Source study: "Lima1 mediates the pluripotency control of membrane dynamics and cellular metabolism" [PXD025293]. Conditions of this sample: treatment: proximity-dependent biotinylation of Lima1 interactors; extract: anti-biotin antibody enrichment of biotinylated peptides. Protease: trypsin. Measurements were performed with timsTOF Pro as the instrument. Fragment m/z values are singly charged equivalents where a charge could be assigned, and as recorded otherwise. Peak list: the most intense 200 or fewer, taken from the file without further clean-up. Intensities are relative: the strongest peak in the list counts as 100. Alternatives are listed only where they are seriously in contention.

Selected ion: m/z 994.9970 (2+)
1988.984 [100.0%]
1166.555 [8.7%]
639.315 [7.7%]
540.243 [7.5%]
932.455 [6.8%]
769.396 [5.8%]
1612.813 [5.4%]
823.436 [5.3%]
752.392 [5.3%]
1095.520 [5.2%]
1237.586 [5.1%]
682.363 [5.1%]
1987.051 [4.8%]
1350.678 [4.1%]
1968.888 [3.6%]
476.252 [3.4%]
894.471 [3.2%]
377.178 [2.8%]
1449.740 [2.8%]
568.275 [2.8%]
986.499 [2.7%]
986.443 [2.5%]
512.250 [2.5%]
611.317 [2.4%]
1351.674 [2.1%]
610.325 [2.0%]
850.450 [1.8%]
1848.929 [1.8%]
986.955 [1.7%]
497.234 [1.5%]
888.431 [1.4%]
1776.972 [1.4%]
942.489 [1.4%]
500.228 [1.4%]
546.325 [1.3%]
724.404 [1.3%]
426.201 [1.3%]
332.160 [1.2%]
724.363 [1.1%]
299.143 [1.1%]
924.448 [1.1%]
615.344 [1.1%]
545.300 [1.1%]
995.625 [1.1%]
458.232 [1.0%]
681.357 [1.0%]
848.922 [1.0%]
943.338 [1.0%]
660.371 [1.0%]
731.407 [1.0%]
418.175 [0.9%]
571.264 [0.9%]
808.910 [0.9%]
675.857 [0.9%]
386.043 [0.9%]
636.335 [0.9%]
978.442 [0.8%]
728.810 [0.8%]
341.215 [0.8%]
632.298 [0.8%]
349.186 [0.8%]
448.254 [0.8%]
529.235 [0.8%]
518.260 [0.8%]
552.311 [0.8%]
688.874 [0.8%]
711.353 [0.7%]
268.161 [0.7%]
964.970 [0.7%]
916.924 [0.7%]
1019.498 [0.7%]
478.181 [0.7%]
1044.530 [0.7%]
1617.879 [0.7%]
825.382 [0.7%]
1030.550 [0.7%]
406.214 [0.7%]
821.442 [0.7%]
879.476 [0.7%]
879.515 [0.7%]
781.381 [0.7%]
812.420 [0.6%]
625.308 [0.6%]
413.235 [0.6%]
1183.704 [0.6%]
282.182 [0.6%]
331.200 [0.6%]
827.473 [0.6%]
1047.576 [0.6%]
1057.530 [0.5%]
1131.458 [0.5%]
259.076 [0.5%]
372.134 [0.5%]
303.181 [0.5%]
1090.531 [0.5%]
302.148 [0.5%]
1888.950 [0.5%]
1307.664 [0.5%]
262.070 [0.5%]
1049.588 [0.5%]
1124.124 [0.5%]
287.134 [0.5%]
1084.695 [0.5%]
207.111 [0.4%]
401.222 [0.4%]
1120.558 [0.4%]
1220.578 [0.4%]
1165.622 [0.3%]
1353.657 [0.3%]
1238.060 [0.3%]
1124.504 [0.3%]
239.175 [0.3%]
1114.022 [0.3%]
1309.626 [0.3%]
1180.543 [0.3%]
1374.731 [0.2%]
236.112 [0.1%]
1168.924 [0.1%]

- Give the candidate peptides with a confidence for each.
  AAAYYVLAAYYSHLEGAR
Probability correct: 99%

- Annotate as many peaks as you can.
  parent = 1988.98, y10 = 1166.56, b6 = 639.32, b5 = 540.24, y8 = 932.46, y7 = 769.40, y14 = 1612.81, b8 = 823.44, b7 = 752.39, y9 = 1095.52, y11 = 1237.59, y6 = 682.36, y12 = 1350.68, b9 = 894.47, b4 = 377.18, y13 = 1449.74, parent-NH3^2+ = 986.50, a5 = 512.25, a6 = 611.32, y12 13C = 1351.67, internal-AYYV = 497.23, y15^2+ = 888.43, a7 = 724.40, internal-YYV = 426.20, y5 = 545.30, a4 = 349.19, b10 = 1057.53, y3 = 303.18, b11 = 1220.58

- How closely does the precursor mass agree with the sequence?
  m/z (calc) = 994.9969; error = +0.1 ppm.

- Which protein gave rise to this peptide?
  Nucleolar pre-ribosomal-associated protein 1 (Urb1, Q571H0), residues 1683 to 1700.